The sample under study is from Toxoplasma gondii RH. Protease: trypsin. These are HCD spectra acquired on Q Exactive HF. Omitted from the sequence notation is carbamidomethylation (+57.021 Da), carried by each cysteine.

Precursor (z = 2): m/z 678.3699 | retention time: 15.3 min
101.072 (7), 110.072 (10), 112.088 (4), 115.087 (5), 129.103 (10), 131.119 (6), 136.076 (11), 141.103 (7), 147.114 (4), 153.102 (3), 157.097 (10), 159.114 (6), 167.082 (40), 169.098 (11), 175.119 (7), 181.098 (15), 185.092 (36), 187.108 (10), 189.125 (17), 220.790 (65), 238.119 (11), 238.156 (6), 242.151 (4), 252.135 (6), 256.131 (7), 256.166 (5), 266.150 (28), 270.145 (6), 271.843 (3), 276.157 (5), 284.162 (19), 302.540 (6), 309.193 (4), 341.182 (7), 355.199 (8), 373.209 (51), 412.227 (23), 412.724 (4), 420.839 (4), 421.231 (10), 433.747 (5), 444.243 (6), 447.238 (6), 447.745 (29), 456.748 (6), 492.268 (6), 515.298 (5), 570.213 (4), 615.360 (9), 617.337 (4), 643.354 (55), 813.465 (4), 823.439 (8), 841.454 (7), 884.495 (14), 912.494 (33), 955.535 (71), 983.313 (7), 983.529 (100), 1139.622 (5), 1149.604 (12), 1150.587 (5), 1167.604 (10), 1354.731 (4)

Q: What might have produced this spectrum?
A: RLSTGQPTAAPSVA, 99%

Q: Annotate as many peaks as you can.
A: 101.072: imm. Q, 112.088: imm. R-17, 141.103: int(AP-28), 157.097: int(PS-28), 159.114: int(SV-28), 167.082: int(PS-18), 169.098: int(AP), 185.092: int(PS), 187.108: int(SV), 189.125: y2, 238.119: int(APS-18), 252.135: int(PTA-18), 256.131: int(APS), 266.150: int(PSV-18), 270.145: int(PTA), 276.157: y3, 284.162: int(PSV), 341.182: int(PTAA), 355.199: y4-18, 373.209: y4, 412.227: b8-18(2+), 412.724: b8-17(2+), 421.231: b8(2+), 444.243: y5, 447.745: b9-18(2+), 456.748: b9(2+), 492.268: b10(2+), 515.298: b5, 615.360: a6, 643.354: b6, 813.465: a8, 823.439: b8-18, 841.454: b8, 884.495: a9, 912.494: b9, 955.535: a10, 983.529: b10, 1139.622: a12, 1149.604: b12-18, 1150.587: b12-17, 1167.604: b12

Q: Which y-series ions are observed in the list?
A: y2, y3, y4 and y5.

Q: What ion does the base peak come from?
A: The ion b10 gives the peak at m/z 983.529; it corresponds to the first 10 residues (RLSTGQPTAA), charge 1+.